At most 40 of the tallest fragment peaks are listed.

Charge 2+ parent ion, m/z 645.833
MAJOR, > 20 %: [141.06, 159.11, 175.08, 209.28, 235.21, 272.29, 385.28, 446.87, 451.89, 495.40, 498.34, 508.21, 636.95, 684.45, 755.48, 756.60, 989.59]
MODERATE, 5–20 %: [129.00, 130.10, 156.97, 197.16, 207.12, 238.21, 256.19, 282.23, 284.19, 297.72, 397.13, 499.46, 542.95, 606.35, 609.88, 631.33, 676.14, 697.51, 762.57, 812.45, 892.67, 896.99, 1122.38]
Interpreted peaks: y1 (175.08), y2 (272.29), b3-18 (284.19), y3 (385.28), y7^2+ (446.87), y8^2+ (495.40), y4 (498.34), a5 (508.21), p-18^2+ (636.95), y5 (684.45), y6 (755.48), y6 isotope (756.60), y7 (892.67), y8 (989.59)
Sequences that fit:
1. EGDPHAWLIPR | 99%
Elemental formula: C59H87N17O16
Theoretical neutral mass: 1289.6517 Da
Share of listed intensity explained: 53%
Bond coverage: 8 of 10
Stretches of unproven order: E1-D3

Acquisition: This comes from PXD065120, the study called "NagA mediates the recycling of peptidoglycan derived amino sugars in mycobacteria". organism=Mycolicibacterium smegmatis. Recorded for this sample: material: whole cells; medium: Middlebrook 7H9; time: mid-exponential phase (OD600 0.8); genotype: wild type. The sample was digested using trypsin. Acquired on Orbitrap Fusion. Expect fragment mass errors of up to 0.5 m/z.